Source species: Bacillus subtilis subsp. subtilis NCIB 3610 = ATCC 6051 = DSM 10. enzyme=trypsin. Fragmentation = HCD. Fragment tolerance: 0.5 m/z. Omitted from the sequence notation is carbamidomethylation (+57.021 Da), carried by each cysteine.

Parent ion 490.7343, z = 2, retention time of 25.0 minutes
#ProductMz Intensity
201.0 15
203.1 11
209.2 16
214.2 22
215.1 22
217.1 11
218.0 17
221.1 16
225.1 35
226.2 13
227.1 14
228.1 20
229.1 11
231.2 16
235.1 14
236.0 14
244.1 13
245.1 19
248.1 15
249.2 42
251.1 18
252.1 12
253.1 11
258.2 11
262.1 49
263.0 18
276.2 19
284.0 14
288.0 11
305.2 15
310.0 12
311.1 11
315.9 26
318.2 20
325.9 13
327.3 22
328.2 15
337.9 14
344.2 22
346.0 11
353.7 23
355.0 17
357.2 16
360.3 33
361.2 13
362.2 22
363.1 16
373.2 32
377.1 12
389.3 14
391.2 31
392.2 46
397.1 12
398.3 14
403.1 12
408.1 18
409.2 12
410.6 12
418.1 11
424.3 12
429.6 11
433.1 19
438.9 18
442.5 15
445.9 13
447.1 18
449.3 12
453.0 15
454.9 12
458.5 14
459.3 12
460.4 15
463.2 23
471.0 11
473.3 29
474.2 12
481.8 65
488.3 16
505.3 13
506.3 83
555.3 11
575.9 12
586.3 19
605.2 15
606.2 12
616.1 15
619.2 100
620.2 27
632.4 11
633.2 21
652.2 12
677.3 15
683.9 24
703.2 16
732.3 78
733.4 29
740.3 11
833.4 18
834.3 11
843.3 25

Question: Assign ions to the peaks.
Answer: 262.1 = y2, 391.2 = y3, 506.3 = y4, 619.2 = y5, 732.3 = y6, 833.4 = y7, 249.2 = b2, 362.2 = b3, 231.2 = b2-H2O, 344.2 = b3-H2O, 221.1 = a2, 481.8 = precursor-H2O^2, 620.2 = y5 iso1, 733.4 = y6 iso1

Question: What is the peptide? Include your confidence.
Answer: M[+15.9949]TLLDEDK - near certain, 99%

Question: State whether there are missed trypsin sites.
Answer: No site was missed.

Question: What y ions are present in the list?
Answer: y2, y3, y4, y5, y6 and y7.

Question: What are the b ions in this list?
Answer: b2 and b3.

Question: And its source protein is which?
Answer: Plipastatin synthase subunit C (ppsC, P39847), residues 438 to 445.